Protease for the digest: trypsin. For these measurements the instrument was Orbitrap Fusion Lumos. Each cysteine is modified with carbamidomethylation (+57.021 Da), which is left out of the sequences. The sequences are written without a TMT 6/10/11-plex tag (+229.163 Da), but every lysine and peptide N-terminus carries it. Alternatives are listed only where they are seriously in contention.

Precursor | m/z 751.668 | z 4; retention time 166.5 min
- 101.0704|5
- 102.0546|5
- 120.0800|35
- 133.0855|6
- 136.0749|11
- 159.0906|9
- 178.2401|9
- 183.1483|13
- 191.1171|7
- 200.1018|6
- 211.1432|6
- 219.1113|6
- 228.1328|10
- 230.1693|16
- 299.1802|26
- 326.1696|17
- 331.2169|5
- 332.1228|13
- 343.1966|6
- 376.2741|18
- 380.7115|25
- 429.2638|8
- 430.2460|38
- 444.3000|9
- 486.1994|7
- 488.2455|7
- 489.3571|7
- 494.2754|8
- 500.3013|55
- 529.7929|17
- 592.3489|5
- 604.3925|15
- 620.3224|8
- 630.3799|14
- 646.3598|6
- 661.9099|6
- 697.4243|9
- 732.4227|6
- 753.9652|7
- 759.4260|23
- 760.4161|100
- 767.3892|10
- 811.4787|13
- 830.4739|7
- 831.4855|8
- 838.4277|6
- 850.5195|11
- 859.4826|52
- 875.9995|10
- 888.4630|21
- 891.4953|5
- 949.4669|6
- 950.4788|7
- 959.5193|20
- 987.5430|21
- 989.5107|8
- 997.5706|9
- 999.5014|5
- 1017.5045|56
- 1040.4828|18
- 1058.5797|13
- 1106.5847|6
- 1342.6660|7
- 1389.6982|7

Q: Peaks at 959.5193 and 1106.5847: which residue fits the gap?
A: That is a gap of 147.0654, so it matches phenylalanine (F) (residue mass 147.0684).

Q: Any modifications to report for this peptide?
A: No, there is none to report.

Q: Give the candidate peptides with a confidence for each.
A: TLDSLAEFFEDLADKPYTLK (confidence 99%)

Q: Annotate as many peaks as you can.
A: immonium E = 102.0546, immonium F = 120.0800, immonium Y = 136.0749, whole tag = 230.1693, b1 = 331.2169, y1 = 376.2741, b2 = 444.3000, y2 = 489.3571, y6++ = 604.3925, b4 = 646.3598, y7++ = 661.9099, y8++ = 697.4243, y9++ = 753.9652, y10++ = 811.4787, b6 = 830.4739, y5 = 850.5195, y11++ = 875.9995, b7 = 959.5193, b8 = 1106.5847

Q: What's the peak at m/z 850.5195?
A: The identity of the m/z 850.5195 peak is y5: the last 5 residues (PYTLK), charge 1+.

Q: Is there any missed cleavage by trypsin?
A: It has none.

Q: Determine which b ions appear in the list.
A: b1, b2, b4, b6, b7 and b8.